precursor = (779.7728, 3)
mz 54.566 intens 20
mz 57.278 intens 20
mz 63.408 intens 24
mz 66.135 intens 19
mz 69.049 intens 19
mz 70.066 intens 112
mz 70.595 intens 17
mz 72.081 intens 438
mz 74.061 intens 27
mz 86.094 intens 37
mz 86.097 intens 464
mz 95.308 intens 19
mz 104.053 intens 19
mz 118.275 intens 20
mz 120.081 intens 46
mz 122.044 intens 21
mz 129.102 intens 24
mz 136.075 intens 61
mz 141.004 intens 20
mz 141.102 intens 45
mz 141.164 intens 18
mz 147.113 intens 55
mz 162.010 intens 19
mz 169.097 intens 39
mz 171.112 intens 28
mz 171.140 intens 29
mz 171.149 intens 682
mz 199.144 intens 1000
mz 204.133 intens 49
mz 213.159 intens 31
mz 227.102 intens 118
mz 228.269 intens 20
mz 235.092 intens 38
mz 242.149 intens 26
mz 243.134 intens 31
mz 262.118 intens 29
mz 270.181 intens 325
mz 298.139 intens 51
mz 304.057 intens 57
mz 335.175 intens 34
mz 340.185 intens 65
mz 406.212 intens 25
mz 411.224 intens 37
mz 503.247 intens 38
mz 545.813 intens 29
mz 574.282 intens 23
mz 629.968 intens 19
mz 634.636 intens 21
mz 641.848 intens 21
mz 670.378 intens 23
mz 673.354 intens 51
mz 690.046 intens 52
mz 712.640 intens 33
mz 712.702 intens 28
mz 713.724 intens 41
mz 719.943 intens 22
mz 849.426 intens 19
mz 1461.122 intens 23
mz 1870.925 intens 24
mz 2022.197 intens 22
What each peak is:
147.113	y1+ +K
74.061	y1++
335.175	y3+ +GM
406.212	y4+ +A
641.848	y13++
690.046	y20+++
713.724	y21+++ +A
199.144	b2+ +VV
270.181	b3+ +A
129.102	y1-H2O+
171.149	a2+
141.102	int AP-CO
169.097	int AP
171.112	int VA
227.102	int PE
242.149	int IQ
243.134	int EL
298.139	int APE
340.185	int PEL
411.224	int APEL
503.247	int PELY
673.354	int PELYVA
70.066	immonium P
72.081	immonium V
86.097	immonium L/I
104.053	immonium M
136.075	immonium Y
First choice: VVAPELYVAIGISGAIQHLAGMK
ID confidence: 90%
Mods: none
Monoisotopic mass: 2336.2926 Da
Precursor error: +1.7 ppm
Intensity explained: 82%
Bonds covered: 6 of 22
Organism: Cryptococcus neoformans
Precursor neutral mass: 2336.297 Da
Residues the ladder does not order: P4-I10, G11-L19, G21-M22

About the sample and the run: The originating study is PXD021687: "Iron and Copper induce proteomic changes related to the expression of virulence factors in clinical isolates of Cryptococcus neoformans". The analysed material came from Cryptococcus neoformans VNI. Conditions of this sample: strain: clinical isolate 2807 (VNI); material: cytoplasmic protein extract of yeast cells; medium: minimal medium. Proteins were digested with trypsin. The experiment used Q Exactive HF as its mass spectrometer.